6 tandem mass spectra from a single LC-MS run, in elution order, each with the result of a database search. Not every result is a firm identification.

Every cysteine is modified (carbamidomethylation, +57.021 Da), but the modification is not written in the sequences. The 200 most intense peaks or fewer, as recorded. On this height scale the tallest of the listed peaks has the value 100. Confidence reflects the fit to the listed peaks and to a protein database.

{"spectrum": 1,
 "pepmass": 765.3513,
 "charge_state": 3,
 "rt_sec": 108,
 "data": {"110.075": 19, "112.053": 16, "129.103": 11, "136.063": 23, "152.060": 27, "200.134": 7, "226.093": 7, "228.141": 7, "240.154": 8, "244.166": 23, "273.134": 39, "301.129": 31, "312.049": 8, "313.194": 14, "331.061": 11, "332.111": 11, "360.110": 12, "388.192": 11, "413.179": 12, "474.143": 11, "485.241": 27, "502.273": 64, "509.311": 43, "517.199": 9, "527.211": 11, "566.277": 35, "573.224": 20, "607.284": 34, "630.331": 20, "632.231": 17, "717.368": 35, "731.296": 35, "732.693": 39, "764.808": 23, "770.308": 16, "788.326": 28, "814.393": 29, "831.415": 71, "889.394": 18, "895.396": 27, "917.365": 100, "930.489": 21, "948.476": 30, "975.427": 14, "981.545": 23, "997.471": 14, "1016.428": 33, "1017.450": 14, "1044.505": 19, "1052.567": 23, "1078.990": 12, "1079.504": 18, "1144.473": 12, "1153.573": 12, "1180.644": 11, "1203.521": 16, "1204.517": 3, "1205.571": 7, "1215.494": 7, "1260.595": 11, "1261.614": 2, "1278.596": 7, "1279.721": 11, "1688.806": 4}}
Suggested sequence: HYSEDVGEVQASQEKPVS[+79.9663]PK
Match probability: 99%
Monoisotopic mass: 2293.0264 Da | Bonds covered: 12 of 19
Fragment ions:
y2 244.166
y5 607.284
y9 1079.504
y11 1278.596
y16++ 889.394
y18++ 997.471
y19++ 1078.990
b2 301.129
b4 517.199
b5 632.231
b6 731.296
b7 788.326
b8 917.365
b9 1016.428
b10 1144.473
b11 1215.494
y1-H2O 129.103
y3-H3PO4 313.194
y5-H3PO4 509.311
y6-H2O 717.368
y8-NH3 975.427
y9-H3PO4 981.545
y10-H3PO4 1052.567
y11-H3PO4 1180.644
y11-H2O 1260.595
y11-NH3 1261.614
y12-H3PO4 1279.721
y18-H3PO4++ 948.476
b7-H2O 770.308
b18-NH3++ 1017.450
a1 110.075
a2 273.134
precursor-H3PO4+++ 732.693
internal SED 332.111

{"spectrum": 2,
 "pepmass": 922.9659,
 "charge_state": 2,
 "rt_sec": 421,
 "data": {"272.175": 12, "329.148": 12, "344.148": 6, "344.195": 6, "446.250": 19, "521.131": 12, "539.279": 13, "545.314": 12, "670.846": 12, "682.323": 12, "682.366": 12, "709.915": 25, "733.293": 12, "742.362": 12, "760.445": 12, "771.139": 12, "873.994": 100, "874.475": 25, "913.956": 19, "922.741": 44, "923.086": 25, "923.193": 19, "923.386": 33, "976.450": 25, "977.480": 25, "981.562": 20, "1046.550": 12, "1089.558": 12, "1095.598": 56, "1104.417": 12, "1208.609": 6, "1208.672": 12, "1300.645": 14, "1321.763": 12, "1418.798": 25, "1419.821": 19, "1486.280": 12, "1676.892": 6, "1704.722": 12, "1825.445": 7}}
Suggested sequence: S[+79.9663]ASTPLLNSLVHVSSPR
Match probability: 45%
Not ruled out: SAS[+79.9663]TPLLNSLVHVSSPR (confidence 40%); SAST[+79.9663]PLLNSLVHVSSPR (confidence 15%)
These differ only in where the modification sits.
Fragment ions for the first candidate:
y2 272.175
y4 446.250
y5 545.314
y6 682.366
y9 981.562
y10 1095.598
y11 1208.672
y12 1321.763
y13 1418.798
y13++ 709.915
y14++ 760.445
b12 1300.645
b4-H3PO4 329.148
b6-H3PO4 539.279
precursor-H3PO4++ 873.994
precursor-H2O++ 913.956
y13 iso1 1419.821

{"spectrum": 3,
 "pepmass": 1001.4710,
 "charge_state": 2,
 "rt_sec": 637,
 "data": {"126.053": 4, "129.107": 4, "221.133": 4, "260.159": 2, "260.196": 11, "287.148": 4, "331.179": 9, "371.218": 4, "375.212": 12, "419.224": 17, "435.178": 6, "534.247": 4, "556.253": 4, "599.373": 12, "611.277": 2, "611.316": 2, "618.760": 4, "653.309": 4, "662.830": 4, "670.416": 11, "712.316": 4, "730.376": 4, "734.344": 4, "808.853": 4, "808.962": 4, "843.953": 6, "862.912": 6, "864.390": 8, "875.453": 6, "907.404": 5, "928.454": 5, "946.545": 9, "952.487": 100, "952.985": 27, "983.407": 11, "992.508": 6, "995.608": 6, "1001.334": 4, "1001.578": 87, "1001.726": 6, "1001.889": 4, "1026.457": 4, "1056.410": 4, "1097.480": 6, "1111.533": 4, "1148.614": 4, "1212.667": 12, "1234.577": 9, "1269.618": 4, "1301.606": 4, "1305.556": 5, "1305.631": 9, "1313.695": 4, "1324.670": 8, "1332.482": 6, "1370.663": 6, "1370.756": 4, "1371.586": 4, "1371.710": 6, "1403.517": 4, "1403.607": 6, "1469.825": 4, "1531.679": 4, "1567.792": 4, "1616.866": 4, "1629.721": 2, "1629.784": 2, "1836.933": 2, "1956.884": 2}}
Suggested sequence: S[+79.9663]MSFVGTHEYLAPEIIK
Match probability: 90%
Not ruled out: SMS[+79.9663]FVGTHEYLAPEIIK (confidence 10%)
These differ only in where the modification sits.
Monoisotopic mass: 2000.9319 Da | Bonds covered: 11 of 16
Fragment ions for the first candidate:
y2 260.196
y5 599.373
y6 670.416
y8 946.545
y10 1212.667
y11 1313.695
y12 1370.756
y13 1469.825
y14 1616.866
y14++ 808.962
b9 1056.410
b11 1332.482
b12 1403.607
b14 1629.721
b16++ 928.454
y15-NH3++ 843.953
b4-H3PO4 435.178
b5-H3PO4 534.247
b11-H3PO4 1234.577
b12-H3PO4 1305.556
b12-H3PO4++ 653.309
b14-H3PO4 1531.679
precursor-H3PO4++ 952.487
precursor-H2O++ 992.508
precursor-H3PO4++ iso1 952.985

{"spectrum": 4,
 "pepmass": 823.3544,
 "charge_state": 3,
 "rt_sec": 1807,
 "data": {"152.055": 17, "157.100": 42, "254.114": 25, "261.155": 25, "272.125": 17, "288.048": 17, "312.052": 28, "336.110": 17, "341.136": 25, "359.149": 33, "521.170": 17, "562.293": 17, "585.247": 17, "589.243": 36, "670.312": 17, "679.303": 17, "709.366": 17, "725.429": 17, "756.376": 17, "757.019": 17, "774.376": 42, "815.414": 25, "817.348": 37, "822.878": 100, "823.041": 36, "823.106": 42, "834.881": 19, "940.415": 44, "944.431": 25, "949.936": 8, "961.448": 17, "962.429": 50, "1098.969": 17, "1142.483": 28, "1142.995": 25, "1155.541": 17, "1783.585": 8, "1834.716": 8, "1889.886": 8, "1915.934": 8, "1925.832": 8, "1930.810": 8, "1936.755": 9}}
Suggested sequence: SPSSTELLESGNHS[+79.9663]PTSDSVDGGK
Match probability: 65%
Not ruled out: SPSSTELLES[+79.9663]GNHSPTSDSVDGGK (confidence 20%)
These differ only in where the modification sits.
Fragment ions for the first candidate:
y3 261.155
y6 562.293
y10 962.429
y18++ 940.415
y21++ 1098.969
y22++ 1142.483
b3 272.125
b4 359.149
b6 589.243
b8 815.414
b9 944.431
b13++ 670.312
y17-H3PO4++ 834.881
b3-H2O 254.114
b4-H2O 341.136
a2 157.100
precursor-H2O+++ 817.348
y22++ iso1 1142.995

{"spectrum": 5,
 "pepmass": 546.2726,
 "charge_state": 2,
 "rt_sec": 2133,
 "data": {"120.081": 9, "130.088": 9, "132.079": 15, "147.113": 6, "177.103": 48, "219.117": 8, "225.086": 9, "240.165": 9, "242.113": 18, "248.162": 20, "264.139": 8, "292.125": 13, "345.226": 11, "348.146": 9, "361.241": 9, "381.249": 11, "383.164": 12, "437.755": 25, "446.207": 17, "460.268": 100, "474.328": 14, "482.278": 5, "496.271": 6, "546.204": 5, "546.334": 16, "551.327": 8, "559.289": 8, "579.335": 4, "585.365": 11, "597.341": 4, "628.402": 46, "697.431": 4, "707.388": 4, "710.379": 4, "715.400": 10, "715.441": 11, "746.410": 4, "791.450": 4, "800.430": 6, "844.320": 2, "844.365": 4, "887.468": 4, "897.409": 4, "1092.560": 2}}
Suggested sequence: SGM[+15.9949]LVQDPTK
Match probability: 90%
Monoisotopic mass: 1090.5329 Da | Bonds covered: 4 of 9
Fragment ions:
y1 147.113
y2 248.162
y3 345.226
y7 800.430
b8 844.365
y1-NH3 130.088

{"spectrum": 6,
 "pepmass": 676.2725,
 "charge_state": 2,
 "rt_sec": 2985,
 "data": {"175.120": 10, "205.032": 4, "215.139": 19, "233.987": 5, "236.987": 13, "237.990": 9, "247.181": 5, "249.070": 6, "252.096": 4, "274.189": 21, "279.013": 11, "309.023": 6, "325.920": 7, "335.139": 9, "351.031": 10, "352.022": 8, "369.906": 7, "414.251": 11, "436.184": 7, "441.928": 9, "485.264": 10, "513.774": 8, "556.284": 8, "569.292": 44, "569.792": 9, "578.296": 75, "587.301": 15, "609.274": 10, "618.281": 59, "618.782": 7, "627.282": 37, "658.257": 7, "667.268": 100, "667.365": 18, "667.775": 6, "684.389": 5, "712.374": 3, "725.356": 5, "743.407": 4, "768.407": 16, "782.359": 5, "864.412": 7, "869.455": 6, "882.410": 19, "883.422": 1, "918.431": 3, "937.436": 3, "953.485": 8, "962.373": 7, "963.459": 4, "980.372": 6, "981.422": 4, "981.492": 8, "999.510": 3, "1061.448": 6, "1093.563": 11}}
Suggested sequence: EGT[+79.9663]TTGGRGT[+79.9663]VR
Match probability: 55%
Not ruled out: EGTT[+79.9663]TGGRGT[+79.9663]VR (confidence 20%); EGTTT[+79.9663]GGRGT[+79.9663]VR (confidence 15%)
These differ only in where the modification sits.
Fragment ions for the first candidate:
y1 175.120
y2 274.189
y6 725.356
y7 782.359
y4-H3PO4 414.251
y7-H3PO4 684.389
b10-H3PO4 980.372
precursor-H3PO4++ 627.282
precursor-H2O++ 667.268
precursor-H2O++ iso1 667.775

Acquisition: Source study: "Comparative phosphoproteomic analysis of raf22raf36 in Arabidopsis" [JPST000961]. Sampled organism(s): Arabidopsis thaliana. The study examines how the Raf-like kinases Raf36 and Raf22, which act downstream of SnRK2 kinases, shape abscisic acid (ABA) signalling in Arabidopsis. Phosphoproteomes of wild-type and raf22raf36-1 double mutant plants were compared to find proteins phosphorylated downstream of these kinases. Proteolytic enzyme: trypsin. Analysis was carried out on TripleTOF 5600.